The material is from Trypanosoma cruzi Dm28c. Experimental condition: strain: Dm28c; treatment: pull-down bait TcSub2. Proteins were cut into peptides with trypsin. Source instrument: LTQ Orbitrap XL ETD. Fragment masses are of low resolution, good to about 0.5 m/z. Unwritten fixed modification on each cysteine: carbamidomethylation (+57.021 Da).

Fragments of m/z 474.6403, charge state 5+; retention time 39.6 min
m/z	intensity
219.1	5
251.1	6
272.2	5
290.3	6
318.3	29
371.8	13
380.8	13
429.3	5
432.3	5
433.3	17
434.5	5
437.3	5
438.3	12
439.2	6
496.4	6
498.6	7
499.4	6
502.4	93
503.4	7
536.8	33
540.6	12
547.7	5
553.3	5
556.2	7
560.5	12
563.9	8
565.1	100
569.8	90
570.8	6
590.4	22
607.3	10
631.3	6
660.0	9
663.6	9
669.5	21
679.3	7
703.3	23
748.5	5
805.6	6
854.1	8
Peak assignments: y5 631.3, y6++ +E 380.8, y7++ +D 438.3, y9++ +TE 553.3, y12+++ +NRE 502.4, y13+++ +D 540.6, y14++ +S 854.1, y14+++ 569.8, y15+++ +I 607.3, y16+++ +W 669.5, b7++ 433.3, b13++ 805.6, b5 or y16-H2O+++ 663.6
Call: LLHWISDNRETEDEDQLKK [near certain, 99%]
Formula: C102H161N29O36
Calculated mass: 2368.1659 Da
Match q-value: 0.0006
Protein: Uncharacterized protein (TCDM_06825, V5BFQ6)
Protein positions: 197-215
Organism: Trypanosoma cruzi
Residues whose order the peaks leave open: L1-H3, N8-E10, T11-E12, D15-K19